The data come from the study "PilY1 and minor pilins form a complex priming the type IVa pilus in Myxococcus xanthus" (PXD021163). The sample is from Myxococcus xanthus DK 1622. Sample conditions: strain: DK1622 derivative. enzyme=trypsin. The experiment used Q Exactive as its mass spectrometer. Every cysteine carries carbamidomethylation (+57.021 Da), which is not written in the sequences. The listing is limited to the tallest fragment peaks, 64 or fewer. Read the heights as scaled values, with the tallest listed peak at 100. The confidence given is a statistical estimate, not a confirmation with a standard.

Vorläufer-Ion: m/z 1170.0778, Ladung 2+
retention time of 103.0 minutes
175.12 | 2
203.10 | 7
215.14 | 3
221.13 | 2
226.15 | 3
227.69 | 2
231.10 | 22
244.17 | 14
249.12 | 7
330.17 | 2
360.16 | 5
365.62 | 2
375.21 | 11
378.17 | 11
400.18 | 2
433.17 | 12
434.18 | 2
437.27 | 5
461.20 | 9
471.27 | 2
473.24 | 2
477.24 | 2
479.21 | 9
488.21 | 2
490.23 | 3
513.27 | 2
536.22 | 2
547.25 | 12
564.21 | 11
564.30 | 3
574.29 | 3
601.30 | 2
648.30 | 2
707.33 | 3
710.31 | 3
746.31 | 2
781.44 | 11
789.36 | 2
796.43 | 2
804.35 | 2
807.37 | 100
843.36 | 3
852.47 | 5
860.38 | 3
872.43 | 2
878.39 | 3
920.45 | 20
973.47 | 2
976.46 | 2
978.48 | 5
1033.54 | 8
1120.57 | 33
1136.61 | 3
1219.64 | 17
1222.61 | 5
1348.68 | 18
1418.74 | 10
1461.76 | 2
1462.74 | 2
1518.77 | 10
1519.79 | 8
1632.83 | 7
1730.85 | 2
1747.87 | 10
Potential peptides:
- TEFTLDNGLEVSLLPYGDMPK	secure
Modifications: none
Molecular formula: C105H163N23O35S
Calculated mass: 2338.1403 Da
Mass error: +0.3 ppm
Share of listed intensity explained: 79%
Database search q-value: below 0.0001
Organism: Myxococcus xanthus
Neutral mass: 2338.141 Da
Residues the ladder does not order: T1-E2, N7-G8, P20-K21
Fragment matches:
ion	m/z
y7	807.37
y10	1120.57
b2	231.10
y8	920.45
y12	1348.68
y11	1219.64
y2	244.17
int(PYGD)	433.17
y5	547.25
b3	378.17
int(PYGDM)	564.21
y3	375.21
y16	1747.87
b4-H2O	461.20
b4	479.21
y9	1033.54
y15	1632.83
int(FT)	249.12
a2	203.10
b3-H2O	360.16
b5-H2O	574.29
b6	707.33
int(TL)	215.14
b8	878.39
y2-H2O	226.15
b8-H2O	860.38
y4	490.23
y6	710.31
int(FTLD)	477.24
int(TLD)	330.17
y7-H2O	789.36
y13	1461.76
y16-NH3	1730.85
b7-NH3	804.35
b9-H2O	973.47
int(FT-CO)	221.13
int(LDNG)	400.18